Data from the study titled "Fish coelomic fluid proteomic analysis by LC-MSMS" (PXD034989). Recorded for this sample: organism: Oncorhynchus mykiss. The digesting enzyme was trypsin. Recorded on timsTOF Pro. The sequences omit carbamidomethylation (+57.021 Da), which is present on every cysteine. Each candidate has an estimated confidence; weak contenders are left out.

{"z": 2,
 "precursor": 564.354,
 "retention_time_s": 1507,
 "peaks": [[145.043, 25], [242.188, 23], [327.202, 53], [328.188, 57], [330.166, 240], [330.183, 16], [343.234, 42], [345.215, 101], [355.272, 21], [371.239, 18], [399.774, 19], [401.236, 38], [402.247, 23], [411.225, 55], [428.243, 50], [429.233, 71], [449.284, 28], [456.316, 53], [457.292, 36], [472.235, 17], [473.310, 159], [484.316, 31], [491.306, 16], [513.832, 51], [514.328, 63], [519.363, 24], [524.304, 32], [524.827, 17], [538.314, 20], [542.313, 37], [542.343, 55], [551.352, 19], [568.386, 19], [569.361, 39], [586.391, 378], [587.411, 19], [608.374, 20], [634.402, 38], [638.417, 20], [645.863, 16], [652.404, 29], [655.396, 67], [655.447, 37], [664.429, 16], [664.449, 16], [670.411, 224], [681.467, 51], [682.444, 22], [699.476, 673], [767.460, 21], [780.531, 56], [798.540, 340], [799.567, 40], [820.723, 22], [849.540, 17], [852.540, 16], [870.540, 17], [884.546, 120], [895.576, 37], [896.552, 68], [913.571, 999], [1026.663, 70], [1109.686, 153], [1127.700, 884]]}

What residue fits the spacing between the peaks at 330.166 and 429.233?
Spacing 99.067 -> valine (V), residue mass 99.068.

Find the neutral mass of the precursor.
Neutral mass = 2 × (m/z − 1.00728) = 1126.693 Da.

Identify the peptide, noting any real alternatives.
{"TLDVILKTPK": "very high, 99%"}

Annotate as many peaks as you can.
int LK = 242.188, y3-H2O+ = 327.202, y3-NH3+ = 328.188, b3+ = 330.166, int LKT = 343.234, y3+ = 345.215, int ILK = 355.272, y7++ = 399.774, b4-H2O+ = 411.225, b4+ = 429.233, int ILKT = 456.316, y8++ = 457.292, y4+ = 473.310, b9++ = 491.306, y9++ = 513.832, y9++ iso1 = 514.328, b5-H2O+ = 524.304, b5+ = 542.313, y5-H2O+ = 568.386, y5-NH3+ = 569.361, y5+ = 586.391, b6+ = 655.396, y6-H2O+ = 681.467, y6-NH3+ = 682.444, y6+ = 699.476, y7-H2O+ = 780.531, y7+ = 798.540, b8+ = 884.546, y8-H2O+ = 895.576, y8-NH3+ = 896.552, y8+ = 913.571, y9+ = 1026.663, precursor+ = 1127.700